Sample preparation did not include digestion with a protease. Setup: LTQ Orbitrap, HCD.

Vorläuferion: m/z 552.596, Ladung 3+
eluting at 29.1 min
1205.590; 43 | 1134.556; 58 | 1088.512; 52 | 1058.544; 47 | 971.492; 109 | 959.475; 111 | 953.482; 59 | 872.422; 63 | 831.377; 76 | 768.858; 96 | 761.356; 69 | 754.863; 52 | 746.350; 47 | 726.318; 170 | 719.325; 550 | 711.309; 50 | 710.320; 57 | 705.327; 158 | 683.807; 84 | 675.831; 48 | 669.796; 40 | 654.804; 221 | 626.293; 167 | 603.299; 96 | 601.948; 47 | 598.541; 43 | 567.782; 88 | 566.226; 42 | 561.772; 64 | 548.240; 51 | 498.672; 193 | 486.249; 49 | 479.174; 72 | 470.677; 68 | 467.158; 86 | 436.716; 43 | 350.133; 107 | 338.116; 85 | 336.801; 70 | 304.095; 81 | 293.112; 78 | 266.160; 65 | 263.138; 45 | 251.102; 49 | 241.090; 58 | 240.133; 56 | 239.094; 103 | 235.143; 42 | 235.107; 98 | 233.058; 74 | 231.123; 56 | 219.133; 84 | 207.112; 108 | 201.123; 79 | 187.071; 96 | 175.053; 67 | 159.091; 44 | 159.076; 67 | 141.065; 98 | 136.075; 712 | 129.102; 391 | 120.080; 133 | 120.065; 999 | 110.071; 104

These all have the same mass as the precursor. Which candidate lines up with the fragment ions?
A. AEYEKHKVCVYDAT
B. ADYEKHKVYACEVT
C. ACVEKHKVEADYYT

Best fit: B

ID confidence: confident
Peak identities:
120.065	y1
136.075	Imm-Y
719.325	b12^2
654.804	b11^2
726.318	b6-H2O
971.492	b8
207.112	internal-YA-CO
350.133	b3
110.071	Imm-H
235.107	internal-YA
187.071	b2
603.299	b10^2
768.858	b13^2
567.782	b9^2
467.158	internal-YACE
338.116	internal-YAC
219.133	y2
304.095	internal-ACE
201.123	y2-H2O
293.112	internal-YE
233.058	internal-CE
479.174	b4
175.053	internal-AC
159.076	a2
266.160	internal-KH
872.422	b7
953.482	b8-H2O
1134.556	b9
710.320	b12-H2O^2
486.249	b8^2
263.138	internal-VY
1205.590	b10
436.716	b7^2
235.143	internal-VY-CO